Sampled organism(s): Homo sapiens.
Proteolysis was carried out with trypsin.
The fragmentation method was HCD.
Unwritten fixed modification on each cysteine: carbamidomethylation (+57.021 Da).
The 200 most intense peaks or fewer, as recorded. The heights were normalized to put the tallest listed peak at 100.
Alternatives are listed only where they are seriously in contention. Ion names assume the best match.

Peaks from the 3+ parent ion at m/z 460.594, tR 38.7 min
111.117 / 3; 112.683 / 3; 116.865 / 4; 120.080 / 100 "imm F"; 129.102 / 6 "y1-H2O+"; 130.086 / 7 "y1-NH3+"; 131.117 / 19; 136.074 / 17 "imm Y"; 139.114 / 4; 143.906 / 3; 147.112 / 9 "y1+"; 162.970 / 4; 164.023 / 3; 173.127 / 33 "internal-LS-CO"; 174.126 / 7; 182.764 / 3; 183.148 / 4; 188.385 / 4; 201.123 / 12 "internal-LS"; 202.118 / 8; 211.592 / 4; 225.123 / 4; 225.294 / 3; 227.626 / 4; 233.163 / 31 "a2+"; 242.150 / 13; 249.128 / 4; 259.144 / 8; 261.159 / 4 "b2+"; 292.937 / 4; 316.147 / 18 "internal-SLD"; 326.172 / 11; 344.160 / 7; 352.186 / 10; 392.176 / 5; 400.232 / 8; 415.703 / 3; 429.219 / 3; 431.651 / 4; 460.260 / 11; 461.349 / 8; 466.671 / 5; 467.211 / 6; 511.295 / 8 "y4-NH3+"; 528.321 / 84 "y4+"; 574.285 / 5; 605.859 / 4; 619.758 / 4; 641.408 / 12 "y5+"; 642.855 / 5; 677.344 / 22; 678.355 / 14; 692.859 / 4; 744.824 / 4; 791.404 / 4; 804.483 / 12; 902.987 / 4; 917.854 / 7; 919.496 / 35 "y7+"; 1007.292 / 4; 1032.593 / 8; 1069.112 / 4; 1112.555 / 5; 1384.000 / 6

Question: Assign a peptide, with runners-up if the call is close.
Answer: FLSLDYIPQRK (0.99)